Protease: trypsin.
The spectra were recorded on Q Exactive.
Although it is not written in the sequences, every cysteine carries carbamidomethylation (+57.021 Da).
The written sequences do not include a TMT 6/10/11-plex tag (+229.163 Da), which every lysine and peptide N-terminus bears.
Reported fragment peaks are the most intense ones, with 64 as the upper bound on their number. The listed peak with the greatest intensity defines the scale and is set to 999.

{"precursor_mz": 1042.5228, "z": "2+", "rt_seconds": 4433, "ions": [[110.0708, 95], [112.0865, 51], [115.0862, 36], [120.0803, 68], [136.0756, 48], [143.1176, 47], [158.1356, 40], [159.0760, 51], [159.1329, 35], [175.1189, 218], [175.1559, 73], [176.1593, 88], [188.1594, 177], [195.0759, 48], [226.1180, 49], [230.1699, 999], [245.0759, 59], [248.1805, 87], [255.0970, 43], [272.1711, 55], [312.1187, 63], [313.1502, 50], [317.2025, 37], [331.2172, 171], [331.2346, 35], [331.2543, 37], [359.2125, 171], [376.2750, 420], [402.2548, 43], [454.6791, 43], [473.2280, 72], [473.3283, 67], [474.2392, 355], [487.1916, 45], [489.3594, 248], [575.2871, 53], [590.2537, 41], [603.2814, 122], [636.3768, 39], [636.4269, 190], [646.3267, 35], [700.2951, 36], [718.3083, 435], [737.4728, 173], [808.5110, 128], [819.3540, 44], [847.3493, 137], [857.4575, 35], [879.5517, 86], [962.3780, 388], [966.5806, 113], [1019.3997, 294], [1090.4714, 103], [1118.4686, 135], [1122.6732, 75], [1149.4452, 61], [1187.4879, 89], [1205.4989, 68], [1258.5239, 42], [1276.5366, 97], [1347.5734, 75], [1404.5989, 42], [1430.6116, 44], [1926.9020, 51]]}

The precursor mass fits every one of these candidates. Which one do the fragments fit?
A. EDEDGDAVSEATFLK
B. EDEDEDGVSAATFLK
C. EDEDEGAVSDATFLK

Answer B: EDEDEDGVSAATFLK. A count of matched b and y ions gives 11 for A, 19 for B and 12 for C.

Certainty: 0.99
What each peak is: 376.2750 -> y1 +K, 489.3594 -> y2 +L, 636.4269 -> y3 +F, 737.4728 -> y4 +T, 808.5110 -> y5 +A, 879.5517 -> y6 +A, 966.5806 -> y7 +S, 1122.6732 -> y9 +GV, 359.2125 -> b1 +E, 474.2392 -> b2 +D, 603.2814 -> b3 +E, 718.3083 -> b4 +D, 847.3493 -> b5 +E, 962.3780 -> b6 +D, 1019.3997 -> b7 +G, 1118.4686 -> b8 +V, 1205.4989 -> b9 +S, 1276.5366 -> b10 +A, 1347.5734 -> b11 +A, 700.2951 -> b4-H2O, 1187.4879 -> b9-H2O, 1258.5239 -> b10-H2O, 1430.6116 -> b12-H2O, 331.2172 -> a1, 575.2871 -> a3, 819.3540 -> a5, 1090.4714 -> a8, 159.0760 -> internal-SA, 245.0759 -> internal-DE, 120.0803 -> imm. F, 230.1699 -> intact tag